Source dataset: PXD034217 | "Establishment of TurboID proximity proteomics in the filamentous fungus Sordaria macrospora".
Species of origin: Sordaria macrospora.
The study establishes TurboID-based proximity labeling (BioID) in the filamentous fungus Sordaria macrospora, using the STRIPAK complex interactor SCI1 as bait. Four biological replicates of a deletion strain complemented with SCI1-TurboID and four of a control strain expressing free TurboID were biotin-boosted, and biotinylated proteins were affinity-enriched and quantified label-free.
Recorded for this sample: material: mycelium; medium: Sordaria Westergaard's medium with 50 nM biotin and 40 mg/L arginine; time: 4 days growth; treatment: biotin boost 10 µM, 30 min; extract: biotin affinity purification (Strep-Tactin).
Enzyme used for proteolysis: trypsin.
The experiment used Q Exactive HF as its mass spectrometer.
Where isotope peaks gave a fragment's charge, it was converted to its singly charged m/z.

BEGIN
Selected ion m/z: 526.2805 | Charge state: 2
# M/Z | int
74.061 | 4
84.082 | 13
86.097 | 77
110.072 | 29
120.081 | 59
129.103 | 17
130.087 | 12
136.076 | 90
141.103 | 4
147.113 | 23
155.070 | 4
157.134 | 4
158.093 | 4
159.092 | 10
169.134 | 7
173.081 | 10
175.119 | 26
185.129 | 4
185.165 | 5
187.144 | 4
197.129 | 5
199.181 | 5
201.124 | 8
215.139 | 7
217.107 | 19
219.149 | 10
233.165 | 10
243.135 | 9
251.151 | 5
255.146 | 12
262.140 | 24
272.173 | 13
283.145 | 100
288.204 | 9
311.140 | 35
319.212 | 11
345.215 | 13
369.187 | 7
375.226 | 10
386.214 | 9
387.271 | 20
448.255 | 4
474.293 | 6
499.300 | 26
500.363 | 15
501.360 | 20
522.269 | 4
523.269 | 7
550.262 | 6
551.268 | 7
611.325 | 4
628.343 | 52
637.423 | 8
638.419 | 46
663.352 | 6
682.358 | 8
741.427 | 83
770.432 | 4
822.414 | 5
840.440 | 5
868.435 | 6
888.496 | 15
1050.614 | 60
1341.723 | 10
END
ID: YFLELNPR (0.50) / YFIEINPR (0.50)
The I/L forms fit the peaks equally well.
Ions assigned (first sequence): 86.097 = imm(L/I) | 120.081 = imm(F) | 136.076 = imm(Y) | 158.093 = y1-NH3 | 175.119 = y1 | 215.139 = internal-LE-CO | 243.135 = internal-LE | 255.146 = y2-NH3 | 272.173 = y2 | 283.145 = a2 | 311.140 = b2 | 369.187 = y3-NH3 | 386.214 = y3 | 499.300 = y4 | 628.343 = y5 | 741.427 = y6 | 888.496 = y7